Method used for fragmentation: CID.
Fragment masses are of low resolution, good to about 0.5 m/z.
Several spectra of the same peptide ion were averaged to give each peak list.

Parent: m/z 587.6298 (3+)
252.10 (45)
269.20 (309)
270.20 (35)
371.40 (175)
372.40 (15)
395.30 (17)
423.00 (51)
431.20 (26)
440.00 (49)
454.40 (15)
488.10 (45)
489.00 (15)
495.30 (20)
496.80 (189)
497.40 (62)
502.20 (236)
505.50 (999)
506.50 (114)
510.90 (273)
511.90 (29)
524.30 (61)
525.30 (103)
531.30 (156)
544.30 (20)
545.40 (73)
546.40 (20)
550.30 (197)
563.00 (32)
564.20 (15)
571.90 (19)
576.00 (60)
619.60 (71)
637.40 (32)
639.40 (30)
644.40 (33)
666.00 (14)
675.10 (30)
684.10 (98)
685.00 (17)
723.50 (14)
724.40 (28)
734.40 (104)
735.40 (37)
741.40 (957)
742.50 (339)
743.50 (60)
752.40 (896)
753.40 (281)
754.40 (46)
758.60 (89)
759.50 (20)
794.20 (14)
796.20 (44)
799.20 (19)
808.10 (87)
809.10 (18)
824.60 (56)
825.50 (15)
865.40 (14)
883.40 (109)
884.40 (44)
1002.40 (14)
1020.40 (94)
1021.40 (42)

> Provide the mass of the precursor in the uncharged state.
The m/z less the proton mass (1.00728), all multiplied by 3, is 1759.868 Da.

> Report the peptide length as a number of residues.
16 residues.

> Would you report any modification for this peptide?
No, there is none to report.

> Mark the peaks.
y4 431.20; y5 +N 545.40; y6 +V 644.40; y7 +P 741.40; y7^2 371.40; y8^2 +H 440.00; y9^2 +M 505.50; y10^2 +D 563.00; y12^2 +EI 684.10; y14^3 +SH 531.30; y15^2 +G 824.60; b5 524.30; b6 +I 637.40; b8 +DM 883.40; b9 +H 1020.40; b9^2 510.90; b14^2 758.60; b15^2 +V 808.10; b7-H2O 734.40; b10-H2O^2 or y15^3 550.30; b7 or y13^2 752.40; y5 M+1 546.40; b7-H2O M+1 735.40; y7 M+1 742.50; b8 M+1 884.40; b9 M+1 1021.40

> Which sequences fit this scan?
IGSHEIDMHPVNGQVK - 0.99

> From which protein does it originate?
Vitellogenin-2 (VTG2, P02845), residues 1638 to 1653.

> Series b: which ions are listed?
b5, b6, b8, b9, b14 and b15.

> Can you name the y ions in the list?
y4, y5, y6, y7, y8, y9, y10, y12, y14 and y15.